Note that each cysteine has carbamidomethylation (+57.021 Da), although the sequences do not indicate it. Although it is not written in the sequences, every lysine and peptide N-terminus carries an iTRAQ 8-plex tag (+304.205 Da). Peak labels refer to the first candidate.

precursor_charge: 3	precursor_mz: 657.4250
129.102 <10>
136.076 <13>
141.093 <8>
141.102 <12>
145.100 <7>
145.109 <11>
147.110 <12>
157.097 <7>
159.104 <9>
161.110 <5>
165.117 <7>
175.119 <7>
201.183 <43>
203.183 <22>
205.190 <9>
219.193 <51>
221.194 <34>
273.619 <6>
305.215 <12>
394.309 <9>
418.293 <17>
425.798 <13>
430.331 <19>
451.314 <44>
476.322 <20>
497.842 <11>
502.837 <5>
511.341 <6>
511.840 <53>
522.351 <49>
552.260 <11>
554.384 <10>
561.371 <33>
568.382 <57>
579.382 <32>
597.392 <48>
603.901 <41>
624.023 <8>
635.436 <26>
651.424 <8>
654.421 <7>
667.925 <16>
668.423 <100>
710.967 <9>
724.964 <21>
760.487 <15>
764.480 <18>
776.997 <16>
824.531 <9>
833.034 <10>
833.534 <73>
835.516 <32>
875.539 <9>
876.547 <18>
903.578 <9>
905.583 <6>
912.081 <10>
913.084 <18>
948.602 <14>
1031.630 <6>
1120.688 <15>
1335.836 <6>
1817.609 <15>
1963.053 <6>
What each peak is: 668.423 = b7++ | 568.382 = b5++ | 511.840 = b4++ | 522.351 = y2 | 451.314 = y1 | 603.901 = b6++ | 835.516 = y5 | 635.436 = y3 | 724.964 = b8++ | 476.322 = b3++ | 764.480 = y4 | 418.293 = b1 | 776.997 = y9++ | 760.487 = b9++ | 1120.688 = y8 | 948.602 = y6 | 425.798 = b2++ | 305.215 = tag ion | 651.424 = p-H2O+++ | 1335.836 = b7 | 502.837 = b4-H2O++
Rank 1: LKTALAEIAK (0.99)
Elemental formula: C69[13C]21H160N21[15N]3O23 | Error: -8.7 ppm | Backbone bonds with an ion: 9 of 9 | Measured neutral mass: 1969.253 Da | Order not fixed by the main ion series: none

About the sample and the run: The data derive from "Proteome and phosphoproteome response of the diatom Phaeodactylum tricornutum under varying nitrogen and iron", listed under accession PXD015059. Origin (species): Phaeodactylum tricornutum. The instrument used was LTQ Orbitrap Velos.